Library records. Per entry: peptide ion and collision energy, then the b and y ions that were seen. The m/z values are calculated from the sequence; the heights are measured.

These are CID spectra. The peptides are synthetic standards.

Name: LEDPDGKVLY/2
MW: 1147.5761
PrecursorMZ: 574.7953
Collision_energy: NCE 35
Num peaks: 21
182.081 27 y1
243.134 45 b2
295.165 15 y2
358.161 63 b3
394.234 5 y3
396.219 5 y7^2+
427.716 7 b8^2+
453.732 43 y8^2+
455.214 4 b4
484.258 53 b9^2+
518.253 4 y9^2+
522.329 2 y4
579.350 2 y5
627.262 2 b6
694.377 8 y6
755.357 12 b7
791.430 86 y7
854.425 31 b8
906.457 94 y8
967.509 100 b9
1035.499 3 y9

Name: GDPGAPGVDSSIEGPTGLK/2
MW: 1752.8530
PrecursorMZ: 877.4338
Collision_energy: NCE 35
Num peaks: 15
398.167 17 b5
572.340 5 y6
651.310 6 b8
678.854 57 y14^2+
701.383 4 y7
714.372 5 y15^2+
766.337 2 b9
791.410 100 y17^2+
814.467 2 y8
988.531 6 y10
1053.485 2 b12
1103.558 10 y11
1182.527 4 b13
1259.648 2 y13
1356.701 55 y14

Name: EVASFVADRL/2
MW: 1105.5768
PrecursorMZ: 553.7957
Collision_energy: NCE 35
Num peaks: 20
229.118 9 b2
288.203 8 y2
300.155 3 b3
360.706 2 y6^2+
387.187 3 b4
403.230 22 y3
404.222 5 y7^2+
439.740 8 y8^2+
474.267 100 y4
488.248 79 b9^2+
489.274 15 y9^2+
534.256 8 b5
573.336 63 y5
633.324 8 b6
704.361 4 b7
720.404 33 y6
807.436 17 y7
819.388 3 b8
878.473 24 y8
975.489 5 b9

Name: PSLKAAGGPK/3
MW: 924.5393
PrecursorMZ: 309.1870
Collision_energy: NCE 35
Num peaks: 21
147.113 5 y1
185.092 8 b2
213.639 5 b4^2+
215.126 4 y5^2+
244.166 2 y2
249.158 15 b5^2+
250.645 11 y6^2+
284.676 16 b6^2+
298.176 5 b3
301.187 3 y3
314.692 4 y7^2+
341.698 4 b8^2+
358.208 38 y4
371.235 22 y8^2+
390.224 6 b9^2+
414.751 100 y9^2+
426.271 12 b4
429.246 20 y5
497.308 2 b5
500.283 16 y6
628.378 1 y7

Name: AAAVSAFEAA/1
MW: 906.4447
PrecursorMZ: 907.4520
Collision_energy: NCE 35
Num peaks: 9
400.219 1 b5
471.256 7 b6
508.240 3 y5
595.272 6 y6
618.325 15 b7
694.341 4 y7
747.367 59 b8
765.378 2 y8
818.404 100 b9

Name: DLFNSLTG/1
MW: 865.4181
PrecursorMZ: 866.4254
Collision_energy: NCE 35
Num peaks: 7
490.230 4 b4
491.246 3 y5
577.262 11 b5
638.314 9 y6
690.346 100 b6
751.398 1 y7
791.393 92 b7